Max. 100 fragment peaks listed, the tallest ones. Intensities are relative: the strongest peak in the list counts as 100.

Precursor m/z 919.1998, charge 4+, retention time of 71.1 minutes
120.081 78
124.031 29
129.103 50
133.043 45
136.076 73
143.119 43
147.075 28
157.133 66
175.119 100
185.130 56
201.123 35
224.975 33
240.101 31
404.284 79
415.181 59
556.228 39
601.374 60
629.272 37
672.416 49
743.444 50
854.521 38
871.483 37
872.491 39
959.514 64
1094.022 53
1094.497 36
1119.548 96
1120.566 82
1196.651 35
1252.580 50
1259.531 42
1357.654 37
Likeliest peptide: LADDVDLEQVANETHGHVGADLAALC[Carbamidomethyl]SEAALQ[Deamidated]AIR, probability 0.85
Modifications: carbamidomethylation on C26 and deamidation on Q32
Share of listed intensity explained: 49%
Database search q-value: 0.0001
Peak identities:
Imm-C(cam): 133.043
a2: 157.133
y1: 175.119
b2: 185.130
b4: 415.181
y5: 601.374
b6: 629.272
y6: 672.416
y7: 743.444
y8: 872.491
y9: 959.514
b21^2: 1094.022
y10: 1119.548
y13-17: 1357.654

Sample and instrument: The sample analysed here came from Homo sapiens. Sample conditions: material: laser-microdissected glomeruli (FFPE kidney biopsy). Digestion: trypsin.